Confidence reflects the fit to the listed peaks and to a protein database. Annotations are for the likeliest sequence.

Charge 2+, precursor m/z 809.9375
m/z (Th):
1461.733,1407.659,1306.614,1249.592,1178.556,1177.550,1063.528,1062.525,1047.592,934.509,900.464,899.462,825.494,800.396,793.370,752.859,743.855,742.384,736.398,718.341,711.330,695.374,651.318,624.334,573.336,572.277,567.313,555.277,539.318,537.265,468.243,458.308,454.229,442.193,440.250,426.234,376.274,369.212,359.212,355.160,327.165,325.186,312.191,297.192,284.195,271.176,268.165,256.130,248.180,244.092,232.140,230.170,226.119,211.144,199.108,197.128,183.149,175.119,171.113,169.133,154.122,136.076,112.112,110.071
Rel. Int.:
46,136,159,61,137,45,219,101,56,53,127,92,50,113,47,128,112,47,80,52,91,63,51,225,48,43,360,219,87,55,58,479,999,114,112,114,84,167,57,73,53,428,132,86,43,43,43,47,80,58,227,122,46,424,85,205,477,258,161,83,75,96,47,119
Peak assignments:
y_1	175.119
y_2	232.140
y_6	572.277
y_8	742.384
b_1	359.212
b_3	651.318
b_6	934.509
b_7	1047.592
imm(Y)	136.076
intact tag	230.170
Candidate: (+229.16)-EYELLGLPAGDGR (confidence 90%)
Elemental formula: C69[13C]4H116N17[15N]O23
Calculated monoisotopic mass: 1617.8565 Da
Mass error: +2.4 ppm
Matched intensity: 11%
Neutral mass: 1617.860 Da
Order taken from the database: Y2-E3, P8-D11

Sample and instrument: Sample: Oceanidesulfovibrio marinus. Conditions of this sample: run type: fraction series; strain: CS1; material: cells. The protein sample was treated with trypsin for digestion. Peptides were fragmented with HCD and the spectra were recorded on Q Exactive Plus.